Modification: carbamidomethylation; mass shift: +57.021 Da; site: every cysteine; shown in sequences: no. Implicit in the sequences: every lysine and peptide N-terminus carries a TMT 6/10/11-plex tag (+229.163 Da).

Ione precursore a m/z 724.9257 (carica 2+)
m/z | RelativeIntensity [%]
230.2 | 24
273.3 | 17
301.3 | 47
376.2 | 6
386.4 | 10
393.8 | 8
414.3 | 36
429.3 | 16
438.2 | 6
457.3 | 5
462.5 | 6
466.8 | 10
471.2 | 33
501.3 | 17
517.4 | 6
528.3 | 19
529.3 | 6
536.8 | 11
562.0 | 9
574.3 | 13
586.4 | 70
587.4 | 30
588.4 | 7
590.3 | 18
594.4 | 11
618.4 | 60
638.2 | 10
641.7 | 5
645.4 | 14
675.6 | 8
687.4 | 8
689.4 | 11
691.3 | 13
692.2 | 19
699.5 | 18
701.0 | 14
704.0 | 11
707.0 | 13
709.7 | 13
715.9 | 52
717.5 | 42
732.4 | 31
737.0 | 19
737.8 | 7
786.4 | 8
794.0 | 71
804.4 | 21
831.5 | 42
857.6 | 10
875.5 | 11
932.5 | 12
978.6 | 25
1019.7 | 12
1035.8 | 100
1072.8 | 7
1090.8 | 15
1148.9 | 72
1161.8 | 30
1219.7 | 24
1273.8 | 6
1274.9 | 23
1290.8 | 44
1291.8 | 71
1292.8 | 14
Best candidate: ALGFVSAGSAALR
ID confidence: 99%
PTMs: only the fixed ones; Chemical formula: C62[13C]4H110N17[15N]O18; Monoisotopic mass: 1447.8350 Da; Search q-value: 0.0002
Matched peaks: {"1035.8": "y11", "1148.9": "y12", "618.4": "b4", "715.9": "prec-H2O++", "301.3": "b1", "717.5": "b5", "831.5": "y9", "414.3": "b2", "471.2": "b3", "732.4": "y8", "1161.8": "b11", "978.6": "y10", "1274.9": "b12", "804.4": "b6", "590.3": "a4", "699.5": "b5-H2O", "273.3": "a1", "1090.8": "b10", "645.4": "y7", "574.3": "y6", "932.5": "b8", "1019.7": "b9", "689.4": "a5", "875.5": "b7", "386.4": "a2", "857.6": "b7-H2O", "786.4": "b6-H2O", "1072.8": "b10-H2O", "517.4": "y5"}

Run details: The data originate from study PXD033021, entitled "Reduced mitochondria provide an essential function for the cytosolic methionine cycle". Source species: Paratrimastix pyriformis. The sample: material: cells; tmt channels: differential centrifugation subcellular fractions (LOPIT). Proteins were cut into peptides with trypsin. The peptide ions were fragmented by CID; the mass spectrometer was Orbitrap Fusion. Low-resolution MS/MS; allow 0.5 m/z on fragment masses.